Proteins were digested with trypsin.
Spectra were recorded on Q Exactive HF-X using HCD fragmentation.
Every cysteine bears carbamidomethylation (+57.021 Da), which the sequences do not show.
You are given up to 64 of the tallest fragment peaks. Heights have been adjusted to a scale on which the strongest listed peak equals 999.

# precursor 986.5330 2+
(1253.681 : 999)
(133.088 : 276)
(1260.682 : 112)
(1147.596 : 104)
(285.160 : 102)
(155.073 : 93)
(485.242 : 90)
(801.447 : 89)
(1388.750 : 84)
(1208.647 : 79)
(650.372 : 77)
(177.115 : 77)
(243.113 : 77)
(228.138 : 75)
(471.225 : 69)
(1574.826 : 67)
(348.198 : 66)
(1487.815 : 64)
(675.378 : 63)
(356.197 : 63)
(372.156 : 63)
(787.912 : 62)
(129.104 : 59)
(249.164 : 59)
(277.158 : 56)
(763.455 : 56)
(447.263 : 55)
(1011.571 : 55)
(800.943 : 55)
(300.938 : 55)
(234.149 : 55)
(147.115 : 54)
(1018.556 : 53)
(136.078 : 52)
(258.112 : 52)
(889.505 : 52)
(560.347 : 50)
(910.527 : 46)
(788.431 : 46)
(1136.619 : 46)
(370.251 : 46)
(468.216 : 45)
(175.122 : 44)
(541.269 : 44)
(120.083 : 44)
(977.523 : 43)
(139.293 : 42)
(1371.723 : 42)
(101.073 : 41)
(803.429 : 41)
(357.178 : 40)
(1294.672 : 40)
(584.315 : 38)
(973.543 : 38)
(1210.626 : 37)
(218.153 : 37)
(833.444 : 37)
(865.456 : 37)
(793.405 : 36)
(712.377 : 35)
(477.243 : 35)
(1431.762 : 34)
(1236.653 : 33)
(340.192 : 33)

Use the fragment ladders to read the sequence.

The precursor is at m/z 986.5330, its charge is 2+, and its neutral mass is 1971.051 Da.

y series, reading in from the C-terminus, initial value water plus a proton (19.018):
y1 147.115: +128.097 = K
y2 234.149: +87.034 = S
y4 447.263: +213.114 = possibly G + R, or N + V (order not shown)
y5 560.347: +113.084 = L/I
y6 675.378: +115.031 = D
y8 889.505: +214.127 = possibly L/I + T (order not shown)
y9 1018.556: +129.051 = E
y10 1147.596: +129.040 = E
y11 1260.682: +113.086 = L/I
y12 1388.750: +128.068 = Q
y13 1487.815: +99.065 = V
Subtracting the last y ion from MH+: 484.24 = residues not identified by this step

b series (read from the N-terminus; start 1.007, a proton):
b2 228.138: +227.131 = possibly A + R, or L/I + N, or Q + V (order not shown)
b3 356.197: +128.059 = Q
b4 485.242: +129.045 = E
b5 584.315: +99.073 = V
b6 712.377: +128.062 = Q

Putting the steps together: <gap 227.131>QEVQLEE<gap 214.127>DL<gap 213.114>SK. This is not a full sequence. I and L are not distinguished.

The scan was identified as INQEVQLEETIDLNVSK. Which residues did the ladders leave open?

IN weighs 227.127, for the gap of 227.131.
TI weighs 214.132, for the gap of 214.127.
NV weighs 213.111, for the gap of 213.114.
The whole peptide comes to 1971.016 Da, against 1971.051 measured.

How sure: very high
Marked peaks:
101.073: Q immonium
129.104: y1-H2O
147.115: y1
228.138: b2
234.149: y2
356.197: b3
372.156: internal NQE
447.263: y4
468.216: b4-NH3
471.225: internal NQEV
485.242: b4
560.347: y5
584.315: b5
675.378: y6
712.377: b6
889.505: y8
977.523: parent-H2O^2
1018.556: y9
1147.596: y10
1260.682: y11
1371.723: y12-NH3
1388.750: y12
1487.815: y13